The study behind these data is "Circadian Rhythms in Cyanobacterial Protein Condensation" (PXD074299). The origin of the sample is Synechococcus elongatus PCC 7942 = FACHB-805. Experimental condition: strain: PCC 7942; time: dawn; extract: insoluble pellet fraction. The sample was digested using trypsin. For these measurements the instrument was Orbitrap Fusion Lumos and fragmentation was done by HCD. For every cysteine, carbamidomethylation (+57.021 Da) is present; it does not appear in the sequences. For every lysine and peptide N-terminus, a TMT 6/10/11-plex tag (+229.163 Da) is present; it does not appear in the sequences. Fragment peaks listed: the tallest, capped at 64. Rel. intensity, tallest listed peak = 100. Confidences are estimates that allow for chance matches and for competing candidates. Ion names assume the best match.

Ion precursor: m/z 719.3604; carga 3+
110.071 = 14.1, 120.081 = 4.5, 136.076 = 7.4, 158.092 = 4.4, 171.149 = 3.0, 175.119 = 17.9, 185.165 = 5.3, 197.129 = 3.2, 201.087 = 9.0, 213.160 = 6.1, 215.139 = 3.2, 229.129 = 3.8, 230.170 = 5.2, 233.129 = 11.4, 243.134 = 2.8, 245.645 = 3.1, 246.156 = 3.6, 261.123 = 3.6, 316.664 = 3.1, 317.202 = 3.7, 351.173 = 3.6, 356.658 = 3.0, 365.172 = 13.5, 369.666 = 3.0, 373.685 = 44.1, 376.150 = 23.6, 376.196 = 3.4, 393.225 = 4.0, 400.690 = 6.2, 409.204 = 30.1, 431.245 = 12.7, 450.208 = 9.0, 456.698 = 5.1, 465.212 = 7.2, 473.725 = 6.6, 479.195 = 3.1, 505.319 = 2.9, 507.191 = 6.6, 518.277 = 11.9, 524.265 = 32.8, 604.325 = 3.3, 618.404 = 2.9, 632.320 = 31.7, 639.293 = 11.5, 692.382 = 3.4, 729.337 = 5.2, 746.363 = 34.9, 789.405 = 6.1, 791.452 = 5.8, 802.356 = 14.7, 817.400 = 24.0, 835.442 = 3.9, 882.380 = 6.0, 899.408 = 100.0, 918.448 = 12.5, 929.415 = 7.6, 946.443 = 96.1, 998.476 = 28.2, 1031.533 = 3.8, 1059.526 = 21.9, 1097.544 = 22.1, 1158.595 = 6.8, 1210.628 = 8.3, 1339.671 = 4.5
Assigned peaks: 175.119 [y1], 246.156 [y2], 393.225 [y3], 524.265 [y4], 639.293 [y5], 802.356 [y6], 899.408 [y7], 450.208 [y7^2], 998.476 [y8], 1097.544 [y9], 1210.628 [y10], 1339.671 [y11], 317.202 [b1], 431.245 [b2], 518.277 [b3], 632.320 [b4], 746.363 [b5], 817.400 [b6], 946.443 [b7], 1059.526 [b8], 1158.595 [b9], 158.092 [y1-NH3], 229.129 [y2-NH3], 376.196 [y3-NH3], 882.380 [y7-NH3], 729.337 [b5-NH3], 929.415 [b7-NH3], 604.325 [a4], 789.405 [a6], 918.448 [a7], 1031.533 [a8], 185.165 [int IV-CO], 197.129 [int VP], 201.087 [int AE], 213.160 [int IV], 215.139 [int EI-CO], 233.129 [int PY-CO], 243.134 [int EI], 261.123 [int PY], 376.150 [int PYD], 507.191 [int PYDM], 120.081 [imm F], 136.076 [imm Y], 230.170 [tag ion]
Sequence: SNSNNAEIVVPYDMFAR (prob. 0.99)
Chemical formula: C91[13C]4H147N24[15N]O30S
Error: +1.1 ppm
Explained intensity: 79%
Backbone bonds with an ion: 16 of 16
Observed mass: 2155.059 Da
Order not fixed by the main ion series: none